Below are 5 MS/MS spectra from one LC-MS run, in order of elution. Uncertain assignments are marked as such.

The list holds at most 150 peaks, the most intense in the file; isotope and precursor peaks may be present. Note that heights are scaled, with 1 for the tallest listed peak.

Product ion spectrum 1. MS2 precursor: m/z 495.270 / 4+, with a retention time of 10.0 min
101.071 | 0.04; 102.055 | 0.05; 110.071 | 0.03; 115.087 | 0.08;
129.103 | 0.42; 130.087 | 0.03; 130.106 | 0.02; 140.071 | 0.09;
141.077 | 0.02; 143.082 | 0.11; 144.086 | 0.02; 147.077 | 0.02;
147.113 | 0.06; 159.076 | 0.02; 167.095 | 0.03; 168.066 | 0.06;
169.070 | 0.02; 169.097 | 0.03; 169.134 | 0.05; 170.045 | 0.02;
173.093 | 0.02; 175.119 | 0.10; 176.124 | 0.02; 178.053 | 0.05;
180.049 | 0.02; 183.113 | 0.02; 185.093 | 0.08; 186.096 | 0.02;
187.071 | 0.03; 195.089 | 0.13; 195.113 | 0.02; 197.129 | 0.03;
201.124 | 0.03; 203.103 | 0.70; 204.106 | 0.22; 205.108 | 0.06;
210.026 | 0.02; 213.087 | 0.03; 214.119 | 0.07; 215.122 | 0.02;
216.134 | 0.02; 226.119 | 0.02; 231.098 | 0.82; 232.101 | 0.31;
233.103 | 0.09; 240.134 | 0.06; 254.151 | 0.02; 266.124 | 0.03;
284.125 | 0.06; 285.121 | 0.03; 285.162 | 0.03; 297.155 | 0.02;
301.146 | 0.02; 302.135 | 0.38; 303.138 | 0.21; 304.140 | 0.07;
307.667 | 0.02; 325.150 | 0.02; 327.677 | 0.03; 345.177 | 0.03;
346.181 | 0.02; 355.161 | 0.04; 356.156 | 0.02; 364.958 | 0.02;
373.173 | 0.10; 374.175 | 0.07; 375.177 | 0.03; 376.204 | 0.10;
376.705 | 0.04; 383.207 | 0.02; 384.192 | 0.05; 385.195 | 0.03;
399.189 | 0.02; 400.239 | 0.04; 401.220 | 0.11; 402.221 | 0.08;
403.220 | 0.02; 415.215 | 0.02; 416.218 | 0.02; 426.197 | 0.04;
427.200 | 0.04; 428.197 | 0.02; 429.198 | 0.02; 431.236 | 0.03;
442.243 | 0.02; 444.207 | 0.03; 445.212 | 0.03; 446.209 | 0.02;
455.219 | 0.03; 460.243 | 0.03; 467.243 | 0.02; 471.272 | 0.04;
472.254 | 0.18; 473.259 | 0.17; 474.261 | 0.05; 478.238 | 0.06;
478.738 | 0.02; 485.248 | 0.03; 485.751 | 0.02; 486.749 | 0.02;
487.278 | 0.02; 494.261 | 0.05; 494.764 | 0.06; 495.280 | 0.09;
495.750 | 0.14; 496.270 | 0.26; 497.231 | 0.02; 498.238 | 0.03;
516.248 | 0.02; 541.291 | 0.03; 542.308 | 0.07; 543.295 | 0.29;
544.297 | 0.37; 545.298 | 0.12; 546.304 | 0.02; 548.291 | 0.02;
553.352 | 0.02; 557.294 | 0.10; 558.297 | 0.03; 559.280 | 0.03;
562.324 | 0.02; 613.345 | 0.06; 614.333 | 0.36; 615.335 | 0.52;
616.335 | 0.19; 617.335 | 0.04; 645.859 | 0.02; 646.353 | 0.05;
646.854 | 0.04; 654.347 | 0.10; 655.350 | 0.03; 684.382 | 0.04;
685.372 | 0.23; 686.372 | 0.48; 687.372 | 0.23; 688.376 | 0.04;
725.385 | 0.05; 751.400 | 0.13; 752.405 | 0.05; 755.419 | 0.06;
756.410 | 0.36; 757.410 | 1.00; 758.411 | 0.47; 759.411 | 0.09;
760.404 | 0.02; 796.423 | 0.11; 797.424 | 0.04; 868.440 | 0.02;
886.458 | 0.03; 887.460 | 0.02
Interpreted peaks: 102.055 is immonium E; 129.103 is y1-H2O; 130.087 is y1-NH3; 130.106 is y1-H2O 13C; 147.113 is y1; 173.093 is y3-H2O²⁺; 240.134 is b2-H2O; 327.677 is y6²⁺; 345.177 is y3-H2O; 376.204 is y7²⁺; 376.705 is y7²⁺ 13C; 431.236 is y12³⁺; 455.219 is b4-NH3; 460.243 is y4; 541.291 is y15³⁺; 548.291 is y10²⁺; 557.294 is y5; 558.297 is y5 13C; 559.280 is b5; 614.333 is b11²⁺; 646.353 is y12²⁺; 646.854 is y12²⁺ 13C; 654.347 is y6; 655.350 is y6 13C; 751.400 is y7; 752.405 is y7 13C
Peptide matches:
* KEVDSKPVSQ(+0.98)KPPPPSEK 0.55
* KEVDSKPVSQKPPPPSEK selected as M+1 0.30
Either deamidation, or the instrument picked a heavier isotope.

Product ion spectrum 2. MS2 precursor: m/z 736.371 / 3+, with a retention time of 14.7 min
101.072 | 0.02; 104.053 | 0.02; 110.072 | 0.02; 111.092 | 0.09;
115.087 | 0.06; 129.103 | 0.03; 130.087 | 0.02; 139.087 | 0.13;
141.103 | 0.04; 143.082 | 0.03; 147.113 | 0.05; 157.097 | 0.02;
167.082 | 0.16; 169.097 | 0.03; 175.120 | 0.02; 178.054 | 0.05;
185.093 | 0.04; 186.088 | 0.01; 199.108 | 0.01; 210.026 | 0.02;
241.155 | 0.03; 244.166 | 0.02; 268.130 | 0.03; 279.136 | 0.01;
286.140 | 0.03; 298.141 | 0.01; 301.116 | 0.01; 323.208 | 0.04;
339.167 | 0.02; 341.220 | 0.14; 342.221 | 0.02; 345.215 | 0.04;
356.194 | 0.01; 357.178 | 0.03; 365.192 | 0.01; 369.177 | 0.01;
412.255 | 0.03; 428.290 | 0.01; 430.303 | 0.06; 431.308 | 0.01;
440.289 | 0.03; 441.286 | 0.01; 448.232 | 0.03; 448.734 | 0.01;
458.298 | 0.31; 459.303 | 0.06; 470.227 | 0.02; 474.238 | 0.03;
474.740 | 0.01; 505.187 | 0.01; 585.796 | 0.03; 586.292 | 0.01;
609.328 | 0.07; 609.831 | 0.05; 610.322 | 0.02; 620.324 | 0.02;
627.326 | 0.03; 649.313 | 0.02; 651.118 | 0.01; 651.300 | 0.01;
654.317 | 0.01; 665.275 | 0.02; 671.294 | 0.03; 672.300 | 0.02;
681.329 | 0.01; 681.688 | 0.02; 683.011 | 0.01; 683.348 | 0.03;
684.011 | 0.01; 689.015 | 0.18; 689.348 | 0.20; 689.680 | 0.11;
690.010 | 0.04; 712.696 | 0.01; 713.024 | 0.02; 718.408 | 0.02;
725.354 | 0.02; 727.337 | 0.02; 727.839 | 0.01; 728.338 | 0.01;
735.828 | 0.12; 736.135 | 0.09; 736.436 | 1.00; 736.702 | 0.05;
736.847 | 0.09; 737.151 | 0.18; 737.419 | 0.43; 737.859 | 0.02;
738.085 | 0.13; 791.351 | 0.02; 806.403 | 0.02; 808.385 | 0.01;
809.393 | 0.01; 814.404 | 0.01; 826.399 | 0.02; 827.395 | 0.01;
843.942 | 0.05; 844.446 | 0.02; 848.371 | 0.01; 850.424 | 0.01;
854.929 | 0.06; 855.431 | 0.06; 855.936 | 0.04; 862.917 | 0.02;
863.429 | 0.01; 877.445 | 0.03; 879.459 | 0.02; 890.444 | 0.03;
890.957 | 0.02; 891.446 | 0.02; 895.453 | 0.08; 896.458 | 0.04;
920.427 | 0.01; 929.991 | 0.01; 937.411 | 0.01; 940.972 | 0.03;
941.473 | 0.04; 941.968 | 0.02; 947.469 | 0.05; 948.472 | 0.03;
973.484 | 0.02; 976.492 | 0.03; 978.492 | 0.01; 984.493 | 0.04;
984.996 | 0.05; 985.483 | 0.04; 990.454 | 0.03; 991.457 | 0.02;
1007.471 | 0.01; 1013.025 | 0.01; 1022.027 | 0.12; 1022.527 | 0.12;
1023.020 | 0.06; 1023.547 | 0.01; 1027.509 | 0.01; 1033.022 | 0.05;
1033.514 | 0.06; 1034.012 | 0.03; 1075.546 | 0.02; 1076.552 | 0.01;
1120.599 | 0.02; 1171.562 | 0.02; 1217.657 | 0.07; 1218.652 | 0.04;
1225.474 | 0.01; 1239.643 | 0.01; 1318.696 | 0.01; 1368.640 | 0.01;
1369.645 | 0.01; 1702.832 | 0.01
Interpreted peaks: 115.087 is a2; 129.103 is y1-H2O; 130.087 is y1-NH3; 143.082 is b2; 147.113 is y1; 244.166 is y2; 268.130 is internal PST-H2O; 286.140 is internal PST; 298.141 is internal EAP; 323.208 is y3-H2O; 341.220 is y3; 342.221 is y3 13C; 357.178 is internal APST; 369.177 is internal AEAP; 412.255 is y4; 448.232 is y9²⁺; 448.734 is y9²⁺ 13C; 609.328 is y12²⁺; 609.831 is y12²⁺ 13C; 689.015 is y21³⁺; 689.348 is y21³⁺ 13C; 689.680 is y21³⁺ 13C2; 690.010 is y21³⁺ 13C3; 712.696 is y22³⁺; 725.354 is b16-NH3²⁺; 806.403 is y16²⁺; 854.929 is y17²⁺; 855.431 is y17²⁺ 13C; 855.936 is y17²⁺ 13C2; 877.445 is y9-H2O; 890.444 is y18²⁺; 895.453 is y9; 896.458 is y9 13C; 940.972 is y19²⁺; 941.473 is y19²⁺ 13C; 941.968 is y19²⁺ 13C2; 973.484 is b21-H2O²⁺; 984.493 is y20²⁺; 984.996 is y20²⁺ 13C; 990.454 is b11; 991.457 is b11 13C; 1023.547 is y10; 1033.022 is y21²⁺; 1120.599 is y11; 1217.657 is y12; 1218.652 is y12 13C; 1318.696 is y13
Peptide matches:
* AAPSTAPAEATPPKPGEAEAPPK with a sodium ion in place of a proton (+21.982 Da) (unlocalised) 0.90

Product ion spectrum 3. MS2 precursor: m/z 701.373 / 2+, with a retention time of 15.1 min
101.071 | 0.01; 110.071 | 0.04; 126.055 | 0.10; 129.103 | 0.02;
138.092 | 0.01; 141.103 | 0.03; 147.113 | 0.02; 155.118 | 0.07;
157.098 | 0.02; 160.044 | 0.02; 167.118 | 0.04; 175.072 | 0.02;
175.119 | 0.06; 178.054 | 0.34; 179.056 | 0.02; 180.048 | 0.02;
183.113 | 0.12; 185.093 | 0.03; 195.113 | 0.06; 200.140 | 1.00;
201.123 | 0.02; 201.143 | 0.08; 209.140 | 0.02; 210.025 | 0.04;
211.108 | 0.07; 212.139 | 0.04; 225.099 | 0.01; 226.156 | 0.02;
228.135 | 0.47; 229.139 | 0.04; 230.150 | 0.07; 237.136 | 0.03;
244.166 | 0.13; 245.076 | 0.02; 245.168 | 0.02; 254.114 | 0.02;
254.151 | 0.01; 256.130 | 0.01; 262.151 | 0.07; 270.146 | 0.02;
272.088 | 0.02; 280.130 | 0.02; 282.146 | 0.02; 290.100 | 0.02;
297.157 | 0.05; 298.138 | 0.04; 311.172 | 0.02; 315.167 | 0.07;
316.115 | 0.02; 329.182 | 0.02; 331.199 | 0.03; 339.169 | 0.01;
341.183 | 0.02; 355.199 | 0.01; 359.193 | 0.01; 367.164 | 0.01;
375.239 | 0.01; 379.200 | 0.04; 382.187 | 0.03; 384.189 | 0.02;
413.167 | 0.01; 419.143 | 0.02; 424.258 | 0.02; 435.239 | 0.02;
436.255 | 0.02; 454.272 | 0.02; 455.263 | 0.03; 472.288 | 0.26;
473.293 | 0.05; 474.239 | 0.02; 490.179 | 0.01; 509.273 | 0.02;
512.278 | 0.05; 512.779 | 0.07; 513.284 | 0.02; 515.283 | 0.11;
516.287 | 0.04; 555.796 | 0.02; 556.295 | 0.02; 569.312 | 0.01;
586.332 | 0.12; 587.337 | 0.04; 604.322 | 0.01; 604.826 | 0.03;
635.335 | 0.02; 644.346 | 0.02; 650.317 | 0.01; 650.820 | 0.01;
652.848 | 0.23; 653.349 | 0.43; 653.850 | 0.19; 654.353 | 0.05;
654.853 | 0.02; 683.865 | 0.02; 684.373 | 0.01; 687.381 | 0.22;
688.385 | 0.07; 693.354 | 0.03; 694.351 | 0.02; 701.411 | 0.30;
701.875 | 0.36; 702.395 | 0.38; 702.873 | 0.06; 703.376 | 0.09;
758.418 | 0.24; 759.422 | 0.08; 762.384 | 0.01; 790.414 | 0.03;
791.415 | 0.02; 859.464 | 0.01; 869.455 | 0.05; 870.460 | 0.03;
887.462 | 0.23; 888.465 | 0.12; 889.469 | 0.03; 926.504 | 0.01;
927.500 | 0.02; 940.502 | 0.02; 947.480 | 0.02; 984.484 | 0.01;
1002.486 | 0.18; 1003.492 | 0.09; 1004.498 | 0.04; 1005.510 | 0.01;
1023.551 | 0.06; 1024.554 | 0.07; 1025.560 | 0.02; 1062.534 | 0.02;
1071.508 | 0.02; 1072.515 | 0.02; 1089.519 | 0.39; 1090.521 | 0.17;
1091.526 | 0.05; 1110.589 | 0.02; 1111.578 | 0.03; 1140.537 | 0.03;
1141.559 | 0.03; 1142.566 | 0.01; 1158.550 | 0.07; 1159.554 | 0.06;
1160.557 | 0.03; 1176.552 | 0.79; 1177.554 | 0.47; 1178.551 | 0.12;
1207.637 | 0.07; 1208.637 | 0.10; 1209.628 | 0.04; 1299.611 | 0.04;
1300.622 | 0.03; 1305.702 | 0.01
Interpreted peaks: 129.103 is y1-H2O; 147.113 is y1; 167.118 is a2; 195.113 is b2; 226.156 is y2-H2O; 244.166 is y2; 245.168 is y2 13C; 331.199 is y3; 379.200 is b4; 435.239 is y9²⁺; 512.278 is y11²⁺; 512.779 is y11²⁺ 13C; 513.284 is y11²⁺ 13C2; 515.283 is y5; 516.287 is y5 13C; 555.796 is y12²⁺; 556.295 is y12²⁺ 13C; 604.322 is y13²⁺; 652.848 is y14²⁺; 859.464 is a10; 869.455 is b10-H2O; 870.460 is b10-H2O 13C; 887.462 is b10; 888.465 is b10 13C; 889.469 is b10 13C2; 926.504 is y10; 1023.551 is y11; 1024.554 is y11 13C; 1025.560 is y11 13C2; 1110.589 is y12; 1207.637 is y13
Peptide matches:
* PPPSPGPSAVPSSPK 0.90
Matched intensity: 15% | Termini: one end was not made by the enzyme

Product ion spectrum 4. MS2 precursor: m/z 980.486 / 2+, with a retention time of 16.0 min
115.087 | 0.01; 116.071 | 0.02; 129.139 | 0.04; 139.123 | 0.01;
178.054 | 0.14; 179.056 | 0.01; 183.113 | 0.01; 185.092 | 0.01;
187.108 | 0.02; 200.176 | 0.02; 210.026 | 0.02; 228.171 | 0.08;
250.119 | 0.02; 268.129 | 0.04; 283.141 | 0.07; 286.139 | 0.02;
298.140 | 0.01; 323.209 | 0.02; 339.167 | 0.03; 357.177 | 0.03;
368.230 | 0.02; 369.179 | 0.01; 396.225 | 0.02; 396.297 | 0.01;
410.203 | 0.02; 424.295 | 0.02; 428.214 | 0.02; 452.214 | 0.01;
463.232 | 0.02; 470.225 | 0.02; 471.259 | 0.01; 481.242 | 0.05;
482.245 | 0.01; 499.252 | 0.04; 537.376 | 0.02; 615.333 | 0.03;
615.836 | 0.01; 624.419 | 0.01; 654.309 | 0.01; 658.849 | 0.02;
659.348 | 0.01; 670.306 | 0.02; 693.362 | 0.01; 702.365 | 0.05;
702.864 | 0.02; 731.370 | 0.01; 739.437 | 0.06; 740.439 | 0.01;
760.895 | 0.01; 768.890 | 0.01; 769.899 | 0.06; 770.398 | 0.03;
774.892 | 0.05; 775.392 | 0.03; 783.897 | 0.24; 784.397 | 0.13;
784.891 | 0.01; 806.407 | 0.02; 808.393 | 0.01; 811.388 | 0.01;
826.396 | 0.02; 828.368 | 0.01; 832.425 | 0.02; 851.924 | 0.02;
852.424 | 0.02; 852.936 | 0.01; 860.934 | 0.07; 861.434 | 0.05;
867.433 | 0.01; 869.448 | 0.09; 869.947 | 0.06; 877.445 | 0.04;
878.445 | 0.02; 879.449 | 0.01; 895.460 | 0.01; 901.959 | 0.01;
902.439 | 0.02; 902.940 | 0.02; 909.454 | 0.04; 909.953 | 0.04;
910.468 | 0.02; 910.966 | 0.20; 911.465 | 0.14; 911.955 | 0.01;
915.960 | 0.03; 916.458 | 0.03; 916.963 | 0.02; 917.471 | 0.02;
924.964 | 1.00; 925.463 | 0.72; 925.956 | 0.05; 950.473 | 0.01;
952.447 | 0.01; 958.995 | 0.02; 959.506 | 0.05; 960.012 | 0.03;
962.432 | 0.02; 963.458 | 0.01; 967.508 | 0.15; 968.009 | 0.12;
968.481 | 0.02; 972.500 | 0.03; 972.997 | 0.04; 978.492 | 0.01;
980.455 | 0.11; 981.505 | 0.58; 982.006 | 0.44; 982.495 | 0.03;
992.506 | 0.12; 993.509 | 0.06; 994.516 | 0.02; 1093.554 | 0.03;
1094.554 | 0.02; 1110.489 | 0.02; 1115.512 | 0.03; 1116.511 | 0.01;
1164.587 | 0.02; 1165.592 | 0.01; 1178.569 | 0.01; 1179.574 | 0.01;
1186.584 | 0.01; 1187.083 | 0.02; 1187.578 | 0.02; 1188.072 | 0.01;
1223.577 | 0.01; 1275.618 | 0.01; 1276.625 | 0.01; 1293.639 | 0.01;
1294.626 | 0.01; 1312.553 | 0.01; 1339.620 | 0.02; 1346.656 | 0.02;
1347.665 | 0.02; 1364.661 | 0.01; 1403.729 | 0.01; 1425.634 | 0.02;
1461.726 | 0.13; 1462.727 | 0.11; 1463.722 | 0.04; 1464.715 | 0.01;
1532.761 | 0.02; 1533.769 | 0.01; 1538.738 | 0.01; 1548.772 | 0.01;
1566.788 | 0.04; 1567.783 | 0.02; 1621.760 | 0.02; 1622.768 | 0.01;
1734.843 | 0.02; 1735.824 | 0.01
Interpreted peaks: 115.087 is a2; 116.071 is y1; 187.108 is y2; 268.129 is internal PST-H2O; 286.139 is internal PST; 298.140 is y3-H2O; 323.209 is internal PPK; 357.177 is internal APST; 369.179 is y4-H2O; 410.203 is b5-H2O; 428.214 is b5; 470.225 is internal PAEAT; 471.259 is a6; 481.242 is b6-H2O; 482.245 is b6-H2O 13C; 499.252 is b6; 670.306 is y7; 731.370 is y15²⁺; 851.924 is y18-H2O²⁺; 852.424 is y18-H2O²⁺ 13C; 877.445 is y9-H2O; 878.445 is y9-H2O 13C; 879.449 is y9-H2O 13C2; 895.460 is y9; 909.454 is y19²⁺; 909.953 is y19²⁺ 13C; 992.506 is y10; 993.509 is y10 13C; 994.516 is y10 13C2; 1093.554 is y11; 1094.554 is y11 13C; 1164.587 is y12; 1165.592 is y12 13C; 1275.618 is y13-H2O; 1276.625 is y13-H2O 13C; 1293.639 is y13; 1346.656 is y14-H2O; 1347.665 is y14-H2O 13C; 1364.661 is y14; 1461.726 is y15; 1462.727 is y15 13C; 1463.722 is y15 13C2; 1464.715 is y15 13C3; 1532.761 is y16; 1533.769 is y16 13C
Peptide matches:
* AAPSTAPAEATPPKPGEAEAP 0.99
Matched intensity: 17% | Termini: one end was not made by the enzyme

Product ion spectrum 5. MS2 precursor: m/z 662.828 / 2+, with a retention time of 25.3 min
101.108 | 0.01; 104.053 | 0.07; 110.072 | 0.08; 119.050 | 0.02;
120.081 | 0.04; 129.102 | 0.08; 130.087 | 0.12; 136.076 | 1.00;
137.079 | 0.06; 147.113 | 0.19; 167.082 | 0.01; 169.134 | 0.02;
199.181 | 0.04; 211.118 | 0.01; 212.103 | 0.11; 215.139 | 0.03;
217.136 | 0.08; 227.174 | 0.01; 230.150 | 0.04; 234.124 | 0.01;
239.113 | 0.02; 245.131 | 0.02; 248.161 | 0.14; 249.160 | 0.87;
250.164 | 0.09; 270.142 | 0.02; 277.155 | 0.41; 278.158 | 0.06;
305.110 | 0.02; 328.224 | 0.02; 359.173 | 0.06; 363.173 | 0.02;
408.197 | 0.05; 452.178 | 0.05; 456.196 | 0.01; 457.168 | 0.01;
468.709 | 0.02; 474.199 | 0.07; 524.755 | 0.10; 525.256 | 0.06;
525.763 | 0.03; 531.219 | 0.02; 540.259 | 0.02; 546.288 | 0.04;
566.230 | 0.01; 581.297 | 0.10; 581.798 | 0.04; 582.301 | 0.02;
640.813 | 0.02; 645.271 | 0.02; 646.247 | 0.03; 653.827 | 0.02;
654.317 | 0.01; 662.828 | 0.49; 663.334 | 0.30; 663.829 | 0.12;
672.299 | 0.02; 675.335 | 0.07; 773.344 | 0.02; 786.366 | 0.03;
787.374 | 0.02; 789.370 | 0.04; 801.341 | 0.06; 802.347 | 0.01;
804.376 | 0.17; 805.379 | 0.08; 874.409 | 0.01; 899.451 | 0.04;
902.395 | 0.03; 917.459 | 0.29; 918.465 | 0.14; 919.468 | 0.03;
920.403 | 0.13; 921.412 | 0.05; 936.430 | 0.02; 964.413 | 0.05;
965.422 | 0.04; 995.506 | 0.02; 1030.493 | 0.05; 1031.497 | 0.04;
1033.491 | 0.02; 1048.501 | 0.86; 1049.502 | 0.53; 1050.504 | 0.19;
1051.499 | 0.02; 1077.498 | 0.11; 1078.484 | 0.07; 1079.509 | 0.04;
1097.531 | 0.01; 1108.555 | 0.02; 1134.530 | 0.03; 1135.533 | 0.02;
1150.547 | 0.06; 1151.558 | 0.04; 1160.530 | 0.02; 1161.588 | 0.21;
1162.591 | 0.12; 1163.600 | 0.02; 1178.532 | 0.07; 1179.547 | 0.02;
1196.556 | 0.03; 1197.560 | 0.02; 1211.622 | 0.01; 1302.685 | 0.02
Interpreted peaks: 101.108 is immonium K; 104.053 is immonium M; 129.102 is y1-H2O; 130.087 is y1-NH3; 136.076 is immonium Y; 137.079 is immonium Y 13C; 147.113 is y1; 215.139 is internal LT; 217.136 is internal LM-CO; 230.150 is y2-H2O; 245.131 is internal LM; 248.161 is y2; 249.160 is a2; 250.164 is a2 13C; 277.155 is b2; 278.158 is b2 13C; 408.197 is b3; 524.755 is y8²⁺; 525.256 is y8²⁺ 13C; 525.763 is y8²⁺ 13C2; 581.297 is y9²⁺; 581.798 is y9²⁺ 13C; 582.301 is y9²⁺ 13C2; 653.827 is precursor-H2O²⁺; 654.317 is precursor-NH3²⁺; 662.828 is precursor²⁺; 663.334 is precursor²⁺ 13C; 663.829 is precursor²⁺ 13C2; 675.335 is y5; 786.366 is y6-H2O; 787.374 is y6-H2O 13C; 801.341 is b6; 802.347 is b6 13C; 804.376 is y6; 805.379 is y6 13C; 899.451 is y7-H2O; 917.459 is y7; 918.465 is y7 13C; 919.468 is y7 13C2; 964.413 is b7; 965.422 is b7 13C; 1030.493 is y8-H2O; 1031.497 is y8-H2O 13C; 1048.501 is y8; 1049.502 is a8; 1050.504 is a8 13C; 1051.499 is a8 13C2; 1077.498 is b8; 1160.530 is b9-H2O; 1161.588 is y9; 1162.591 is y9 13C; 1163.600 is y9 13C2
Peptide matches:
* YLMIEEYLTK and a sodium ion in place of a proton (+21.982 Da), position not fixed by the fragments 0.90

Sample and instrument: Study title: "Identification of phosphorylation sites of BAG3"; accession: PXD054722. The analysed material came from Homo sapiens. The study asks which BAG3 residues are phosphorylated by CaMKII, a kinase activated during proteasome inhibition. FLAG-tagged BAG3 was co-expressed in HEK293 cells with an empty Myc vector or with CaMKIIβ or CaMKIIδ (D-S) Myc constructs. BAG3 was then immunopurified and its phosphosites were mapped by LC-MS/MS. Anti-FLAG immunoprecipitation of BAG3-FLAG, SDS-PAGE, band excision, in-gel trypsin digestion; EASY-nLC 1000 nanoLC, homemade C18 column, Q Exactive Plus DDA (top 20), phospho-S/T/Y search in Proteome Discoverer 2.4. Recorded for this sample: strain: HEK293; material: cells; genotype: BAG3-FLAG + empty Myc vector; extract: anti-FLAG immunoprecipitate, BAG3 gel band, trypsin digest. Proteolysis was carried out with trypsin. The peptide ions were fragmented by HCD.